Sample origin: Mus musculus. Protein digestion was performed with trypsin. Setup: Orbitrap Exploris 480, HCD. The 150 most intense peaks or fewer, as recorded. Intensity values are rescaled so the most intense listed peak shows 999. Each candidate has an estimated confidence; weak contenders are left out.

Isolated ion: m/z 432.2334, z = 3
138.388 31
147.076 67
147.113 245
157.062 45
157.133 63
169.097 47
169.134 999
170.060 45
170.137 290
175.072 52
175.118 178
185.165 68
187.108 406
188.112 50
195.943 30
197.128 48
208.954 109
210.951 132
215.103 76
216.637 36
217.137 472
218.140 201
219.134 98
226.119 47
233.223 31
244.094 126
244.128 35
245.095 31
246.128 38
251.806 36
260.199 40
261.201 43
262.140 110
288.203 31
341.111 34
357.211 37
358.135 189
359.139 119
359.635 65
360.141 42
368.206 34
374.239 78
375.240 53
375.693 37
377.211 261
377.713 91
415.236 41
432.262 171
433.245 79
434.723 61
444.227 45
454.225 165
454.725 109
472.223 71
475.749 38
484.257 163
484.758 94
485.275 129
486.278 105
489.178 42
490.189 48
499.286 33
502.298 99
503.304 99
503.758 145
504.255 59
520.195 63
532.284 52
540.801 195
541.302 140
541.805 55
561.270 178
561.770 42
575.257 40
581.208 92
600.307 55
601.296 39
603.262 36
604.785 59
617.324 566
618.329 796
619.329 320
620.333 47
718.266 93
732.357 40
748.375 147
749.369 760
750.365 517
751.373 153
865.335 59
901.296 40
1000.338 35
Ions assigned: {"175.118": "y1 +R", "377.211": "y6^2", "434.723": "y7^2 +D", "484.257": "y8^2 +V", "540.801": "y9^2 +L", "215.103": "b2 +DV", "368.206": "y6-18^2", "475.749": "y8-17^2", "532.284": "y9-17^2", "187.108": "a2", "188.112": "a2 isotope", "377.713": "y6^2 isotope", "484.758": "y8^2 isotope", "541.302": "y9^2 isotope", "541.805": "y9^2 2nd isotope"}
Candidates, best first:
#1 DVLVDHEGVRR (98%)
Chemical formula: C54H91N19O18 | Calculated monoisotopic mass: 1293.6789 Da | Error: -0.4 ppm | Explained intensity: 16% | Cleavages seen: 5 of 10 | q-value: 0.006 | Taxon: Mus musculus | Neutral mass: 1293.678 Da